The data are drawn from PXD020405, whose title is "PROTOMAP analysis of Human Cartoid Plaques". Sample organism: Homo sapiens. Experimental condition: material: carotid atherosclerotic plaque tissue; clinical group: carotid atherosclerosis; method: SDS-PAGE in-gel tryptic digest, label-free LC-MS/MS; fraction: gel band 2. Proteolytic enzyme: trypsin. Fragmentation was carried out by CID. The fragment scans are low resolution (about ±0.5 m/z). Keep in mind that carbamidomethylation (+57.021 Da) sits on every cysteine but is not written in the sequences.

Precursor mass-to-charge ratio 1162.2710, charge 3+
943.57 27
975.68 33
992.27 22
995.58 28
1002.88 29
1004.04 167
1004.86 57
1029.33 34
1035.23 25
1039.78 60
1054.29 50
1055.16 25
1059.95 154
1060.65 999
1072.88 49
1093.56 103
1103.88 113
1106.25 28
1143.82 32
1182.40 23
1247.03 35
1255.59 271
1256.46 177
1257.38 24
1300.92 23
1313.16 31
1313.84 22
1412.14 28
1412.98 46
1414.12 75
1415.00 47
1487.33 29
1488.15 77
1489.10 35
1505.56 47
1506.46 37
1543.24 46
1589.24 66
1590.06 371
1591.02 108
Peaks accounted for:
943.57,y8+
1093.56,y19++
1313.16,y23++
1414.12,y25++ +SD
975.68,b9+
1255.59,y22++ or y11-H2O+
Best match: VAVIQFSDDPKVEFLLN[+0.9840]AHSSKDEVQNAVQR (less likely) or VAVIQFSDDPKVEFLLNAHSSKDEVQNAVQR at M+1 (less likely) or VAVIQFSDDPKVEFLLNAHSSKDEVQN[+0.9840]AVQR (less likely) or VAVIQFSDDPKVEFLLNAHSSKDEVQNAVQ[+0.9840]R (less likely)